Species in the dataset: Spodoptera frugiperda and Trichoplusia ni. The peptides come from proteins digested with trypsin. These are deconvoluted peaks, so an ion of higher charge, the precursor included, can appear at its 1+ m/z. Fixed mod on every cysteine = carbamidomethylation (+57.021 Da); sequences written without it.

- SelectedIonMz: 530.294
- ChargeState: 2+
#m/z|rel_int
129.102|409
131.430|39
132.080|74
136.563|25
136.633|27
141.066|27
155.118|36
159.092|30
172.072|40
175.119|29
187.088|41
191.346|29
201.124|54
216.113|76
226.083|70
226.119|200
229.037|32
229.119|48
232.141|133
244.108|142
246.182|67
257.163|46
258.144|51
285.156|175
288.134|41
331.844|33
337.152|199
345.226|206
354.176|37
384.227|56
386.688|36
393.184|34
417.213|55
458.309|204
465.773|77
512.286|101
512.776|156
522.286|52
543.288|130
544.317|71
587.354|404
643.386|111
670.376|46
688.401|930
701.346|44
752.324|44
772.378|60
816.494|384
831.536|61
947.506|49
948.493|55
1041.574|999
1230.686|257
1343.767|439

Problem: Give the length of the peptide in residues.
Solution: 9 residues long.

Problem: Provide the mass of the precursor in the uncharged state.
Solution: With 1.00728 as the proton mass, (m/z − 1.00728) × 2 = 1058.573 Da.

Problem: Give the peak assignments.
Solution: y1+ +R = 175.119; y2+ +G = 232.141; y3+ +L = 345.226; y4+ +I = 458.309; y5+ +E = 587.354; y6+ +T = 688.401; y7+ +K = 816.494; y8++ +N = 465.773; b2-H2O+ = 226.083; b3-H2O+ = 354.176

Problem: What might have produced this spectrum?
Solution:
* ENKTEILGR	99%

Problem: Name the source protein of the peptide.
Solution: FACT complex subunit (SFRICE_001075, A0A2H1WZC8, Spodoptera frugiperda), residues 448 to 456.

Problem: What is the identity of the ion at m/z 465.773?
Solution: The m/z 465.773 peak is y8++, meaning the last 8 residues (NKTEILGR), charge 2+.

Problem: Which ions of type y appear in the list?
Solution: y1, y2, y3, y4, y5, y6, y7 and y8.

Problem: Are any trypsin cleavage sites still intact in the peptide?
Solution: 1, namely after K3.